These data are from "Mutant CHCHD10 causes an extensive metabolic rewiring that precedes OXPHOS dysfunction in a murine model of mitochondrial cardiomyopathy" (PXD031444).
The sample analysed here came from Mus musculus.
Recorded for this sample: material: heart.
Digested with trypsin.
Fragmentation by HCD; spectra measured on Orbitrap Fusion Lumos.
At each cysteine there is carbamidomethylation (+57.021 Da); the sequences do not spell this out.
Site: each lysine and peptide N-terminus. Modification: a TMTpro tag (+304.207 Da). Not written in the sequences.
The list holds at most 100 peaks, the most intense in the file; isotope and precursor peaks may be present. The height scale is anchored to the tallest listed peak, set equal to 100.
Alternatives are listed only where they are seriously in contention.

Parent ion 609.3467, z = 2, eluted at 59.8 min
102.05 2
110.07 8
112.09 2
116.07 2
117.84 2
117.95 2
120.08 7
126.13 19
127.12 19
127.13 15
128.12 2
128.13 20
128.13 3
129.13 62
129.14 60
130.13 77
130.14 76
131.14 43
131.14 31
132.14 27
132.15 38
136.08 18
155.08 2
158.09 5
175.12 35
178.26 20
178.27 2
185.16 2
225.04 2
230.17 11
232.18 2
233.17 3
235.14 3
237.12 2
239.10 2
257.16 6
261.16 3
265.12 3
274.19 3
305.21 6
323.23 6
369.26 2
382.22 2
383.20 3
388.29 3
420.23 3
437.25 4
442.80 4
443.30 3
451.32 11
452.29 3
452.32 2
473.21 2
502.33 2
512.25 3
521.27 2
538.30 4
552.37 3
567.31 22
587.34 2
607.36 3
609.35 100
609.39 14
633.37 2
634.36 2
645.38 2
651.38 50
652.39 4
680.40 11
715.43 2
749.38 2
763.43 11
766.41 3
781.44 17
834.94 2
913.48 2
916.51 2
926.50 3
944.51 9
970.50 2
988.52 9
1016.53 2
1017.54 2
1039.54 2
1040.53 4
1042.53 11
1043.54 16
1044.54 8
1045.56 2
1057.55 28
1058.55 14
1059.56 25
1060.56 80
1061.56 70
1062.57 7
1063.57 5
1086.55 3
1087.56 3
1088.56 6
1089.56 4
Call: FDITYVR 99%
PTMs: only the fixed ones; Elemental formula: C51[13C]7H89N11[15N]2O15; Monoisotopic mass: 1216.6777 Da; Share of listed intensity explained: 65%; Cleavages seen: 6 of 6; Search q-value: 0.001; From protein: Laminin subunit gamma-1 (Lamc1, P02468); Measured neutral mass: 1216.679 Da; Cleavage: one end was not made by the enzyme; Order not shown by the fragments: none
Annotated peaks:
112.09 → imm R-NH3
120.08 → imm F
126.13 → tag reporter
127.12 → tag reporter
127.13 → tag reporter
128.12 → tag reporter
128.13 → tag reporter
128.13 → tag reporter
129.13 → tag reporter
129.14 → tag reporter
130.13 → tag reporter
130.14 → tag reporter
131.14 → tag reporter
131.14 → tag reporter
132.14 → tag reporter
132.15 → tag reporter
136.08 → imm Y
158.09 → y1-NH3
175.12 → y1
257.16 → y2-NH3
274.19 → y2
305.21 → whole tag
420.23 → y3-NH3
437.25 → y3
452.29 → b1
521.27 → y4-NH3
538.30 → y4
567.31 → b2
609.35 → parent++
633.37 → y5-H2O
634.36 → y5-NH3
651.38 → y5
652.39 → y5 iso1
680.40 → b3
749.38 → y6-NH3
763.43 → b4-H2O
766.41 → y6
781.44 → b4
916.51 → a5
926.50 → b5-H2O
944.51 → b5